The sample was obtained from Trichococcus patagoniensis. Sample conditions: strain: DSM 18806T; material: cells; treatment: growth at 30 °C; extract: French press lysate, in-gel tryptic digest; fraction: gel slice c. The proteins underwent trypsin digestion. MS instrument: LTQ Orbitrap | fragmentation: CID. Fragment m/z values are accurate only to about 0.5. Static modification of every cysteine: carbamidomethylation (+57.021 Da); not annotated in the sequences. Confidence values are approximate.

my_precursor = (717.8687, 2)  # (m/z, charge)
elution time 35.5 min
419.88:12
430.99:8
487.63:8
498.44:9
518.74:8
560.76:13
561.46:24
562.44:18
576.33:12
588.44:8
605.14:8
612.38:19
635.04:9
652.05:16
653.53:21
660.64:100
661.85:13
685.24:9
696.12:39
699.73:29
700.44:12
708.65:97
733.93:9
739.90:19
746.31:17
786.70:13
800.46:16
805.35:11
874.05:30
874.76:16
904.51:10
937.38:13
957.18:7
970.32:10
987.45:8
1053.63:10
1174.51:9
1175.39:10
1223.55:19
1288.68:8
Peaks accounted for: 660.64 is y(8) | 487.63 is y(6)-17 | 561.46 is b(5) or y(7) | 874.76 is y(10) or b(8) | 708.65 is p-18^2+
Top candidate: QGDFITLVGGN[Deamidated]GAGK
Estimated probability: 0.80
Measured neutral mass: 1433.723 Da